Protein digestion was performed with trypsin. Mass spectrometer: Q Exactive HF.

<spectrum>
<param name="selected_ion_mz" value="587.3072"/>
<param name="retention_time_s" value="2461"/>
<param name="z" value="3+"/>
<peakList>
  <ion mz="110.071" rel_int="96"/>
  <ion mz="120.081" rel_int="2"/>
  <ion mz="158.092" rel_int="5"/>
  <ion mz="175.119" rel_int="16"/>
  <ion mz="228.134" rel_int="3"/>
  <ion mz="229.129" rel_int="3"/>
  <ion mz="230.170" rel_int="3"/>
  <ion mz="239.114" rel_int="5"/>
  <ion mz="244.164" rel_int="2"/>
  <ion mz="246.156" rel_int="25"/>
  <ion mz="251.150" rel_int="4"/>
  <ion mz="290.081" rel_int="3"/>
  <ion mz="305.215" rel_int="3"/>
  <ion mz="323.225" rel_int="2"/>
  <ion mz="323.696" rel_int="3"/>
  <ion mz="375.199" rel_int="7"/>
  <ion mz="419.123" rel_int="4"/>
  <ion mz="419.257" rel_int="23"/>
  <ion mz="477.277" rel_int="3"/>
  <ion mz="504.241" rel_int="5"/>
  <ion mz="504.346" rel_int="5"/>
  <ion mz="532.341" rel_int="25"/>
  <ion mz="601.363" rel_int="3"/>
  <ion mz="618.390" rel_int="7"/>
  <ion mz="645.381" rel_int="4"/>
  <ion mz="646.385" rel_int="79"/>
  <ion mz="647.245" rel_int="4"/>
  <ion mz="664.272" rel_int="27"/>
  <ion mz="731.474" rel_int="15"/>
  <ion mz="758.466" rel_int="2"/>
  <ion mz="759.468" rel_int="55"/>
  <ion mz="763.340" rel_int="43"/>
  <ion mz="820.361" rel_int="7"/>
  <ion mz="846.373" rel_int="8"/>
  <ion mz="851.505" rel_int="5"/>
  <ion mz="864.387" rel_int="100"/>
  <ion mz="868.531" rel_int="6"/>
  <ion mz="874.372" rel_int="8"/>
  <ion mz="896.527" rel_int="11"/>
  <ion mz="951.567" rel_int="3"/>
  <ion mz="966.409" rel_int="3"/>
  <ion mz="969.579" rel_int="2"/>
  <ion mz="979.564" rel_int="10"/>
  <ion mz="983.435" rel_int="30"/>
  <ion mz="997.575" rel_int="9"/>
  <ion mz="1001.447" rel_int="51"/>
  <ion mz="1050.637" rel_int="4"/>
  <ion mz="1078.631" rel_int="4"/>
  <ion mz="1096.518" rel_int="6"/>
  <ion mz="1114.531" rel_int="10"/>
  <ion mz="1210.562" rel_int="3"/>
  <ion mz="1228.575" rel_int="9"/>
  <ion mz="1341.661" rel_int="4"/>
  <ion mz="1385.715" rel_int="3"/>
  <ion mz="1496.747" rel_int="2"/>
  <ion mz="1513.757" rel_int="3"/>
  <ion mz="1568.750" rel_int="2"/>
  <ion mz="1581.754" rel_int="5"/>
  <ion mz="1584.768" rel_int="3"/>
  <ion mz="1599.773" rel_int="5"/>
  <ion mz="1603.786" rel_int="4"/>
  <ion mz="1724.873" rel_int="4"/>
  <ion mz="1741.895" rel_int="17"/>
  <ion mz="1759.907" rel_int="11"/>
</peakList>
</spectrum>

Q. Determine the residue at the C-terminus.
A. That is arginine (R).

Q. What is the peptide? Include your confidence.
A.
- [+304.2071]-NLNLHTVC[+57.0215]EEAR [99%]

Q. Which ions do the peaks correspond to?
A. 110.071 is imm H | 158.092 is y1-17 | 175.119 is y1 | 228.134 is internal-LN | 229.129 is y2-17 | 239.114 is internal-HT | 246.156 is y2 | 251.150 is internal-LH | 290.081 is internal-C[+57.0215]E | 305.215 is tag ion | 375.199 is y3 | 419.123 is internal-C[+57.0215]EE | 419.257 is b1 | 504.241 is y4 | 504.346 is a2 | 532.341 is b2 | 618.390 is a3 | 646.385 is b3 | 647.245 is y5-17 | 664.272 is y5 | 731.474 is a4 | 759.468 is b4 | 763.340 is y6 | 846.373 is y7-18 | 864.387 is y7 | 868.531 is a5 | 896.527 is b5 | 969.579 is a6 | 979.564 is b6-18 | 983.435 is y8-18 | 997.575 is b6 | 1001.447 is y8 | 1078.631 is b7-18 | 1096.518 is y9-18 | 1114.531 is y9 | 1210.562 is y10-18 | 1228.575 is y10 | 1341.661 is y11 | 1385.715 is b9 | 1496.747 is b10-18 | 1759.907 is precursor

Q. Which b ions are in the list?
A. b1, b2, b3, b4, b5, b6 and b9.

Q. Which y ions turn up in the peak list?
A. y1, y2, y3, y4, y5, y6, y7, y8, y9, y10 and y11.